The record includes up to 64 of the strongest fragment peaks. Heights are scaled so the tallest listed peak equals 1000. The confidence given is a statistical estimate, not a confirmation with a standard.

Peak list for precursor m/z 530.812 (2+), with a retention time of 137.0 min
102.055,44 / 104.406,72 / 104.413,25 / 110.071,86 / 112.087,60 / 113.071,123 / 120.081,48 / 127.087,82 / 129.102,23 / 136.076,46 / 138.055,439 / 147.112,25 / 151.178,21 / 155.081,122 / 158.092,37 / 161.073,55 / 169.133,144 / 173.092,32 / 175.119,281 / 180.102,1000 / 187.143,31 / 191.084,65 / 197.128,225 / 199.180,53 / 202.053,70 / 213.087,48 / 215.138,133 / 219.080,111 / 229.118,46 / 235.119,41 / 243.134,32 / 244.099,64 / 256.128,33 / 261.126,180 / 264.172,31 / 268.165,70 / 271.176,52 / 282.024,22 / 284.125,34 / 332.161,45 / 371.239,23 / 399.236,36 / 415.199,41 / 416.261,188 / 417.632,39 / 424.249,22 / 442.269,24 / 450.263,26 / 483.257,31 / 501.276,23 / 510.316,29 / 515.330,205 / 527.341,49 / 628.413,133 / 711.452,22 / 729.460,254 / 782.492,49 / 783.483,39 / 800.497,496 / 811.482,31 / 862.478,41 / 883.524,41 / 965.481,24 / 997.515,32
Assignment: LM[Oxidation]ATLVGALR (0.99)
Molecular formula: C46H85N13O13S
Calculated mass: 1059.6111 Da
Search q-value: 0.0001
Measured neutral mass: 1059.609 Da
Order not fixed by the main ion series: L1-M2, G7-L9
Assigned peaks:
- Imm-R-NH3, 112.087
- y1-NH3, 158.092
- y1, 175.119
- b2-CH4SO, 197.128
- b2, 261.126
- b3-CH4SO, 268.165
- y2-NH3, 271.176
- b3, 332.161
- y4-NH3, 399.236
- b4-H2O, 415.199
- y4, 416.261
- y5, 515.330
- y6, 628.413
- y7-H2O, 711.452
- y7, 729.460
- y8-H2O, 782.492
- y8, 800.497

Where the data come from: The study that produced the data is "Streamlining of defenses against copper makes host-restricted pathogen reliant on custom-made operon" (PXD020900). Species sampled: Bordetella bronchiseptica. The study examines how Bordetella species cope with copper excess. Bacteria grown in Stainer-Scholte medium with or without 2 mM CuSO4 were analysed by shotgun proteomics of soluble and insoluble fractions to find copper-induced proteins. Sample details: material: cells; medium: Stainer-Scholte medium. Digested with trypsin. Measured on Q Exactive.